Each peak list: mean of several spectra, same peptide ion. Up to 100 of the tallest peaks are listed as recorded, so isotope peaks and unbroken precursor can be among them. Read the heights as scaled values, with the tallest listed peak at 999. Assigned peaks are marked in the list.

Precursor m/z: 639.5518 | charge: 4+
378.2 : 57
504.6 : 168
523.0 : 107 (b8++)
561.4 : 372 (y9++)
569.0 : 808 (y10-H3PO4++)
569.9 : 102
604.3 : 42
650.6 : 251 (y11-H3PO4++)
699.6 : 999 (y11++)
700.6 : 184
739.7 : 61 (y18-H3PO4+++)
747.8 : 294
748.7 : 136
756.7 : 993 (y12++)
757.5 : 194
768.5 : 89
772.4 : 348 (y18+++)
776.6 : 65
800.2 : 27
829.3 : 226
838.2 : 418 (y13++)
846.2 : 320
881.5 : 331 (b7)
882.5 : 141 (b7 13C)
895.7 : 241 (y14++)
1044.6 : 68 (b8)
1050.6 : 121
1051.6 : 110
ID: IKFDDFDYNYLNELHKSVS[Phospho]K
Est. probability: 45%
Next best: IKFDDFDYNYLNELHKS[Phospho]VSK, 45%; IKFDDFDYNY[Phospho]LNELHKSVSK, 5%

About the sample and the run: The sample was prepared from Plasmodium falciparum. Spectra were acquired by CID fragmentation. Low-resolution MS/MS; allow 0.5 m/z on fragment masses.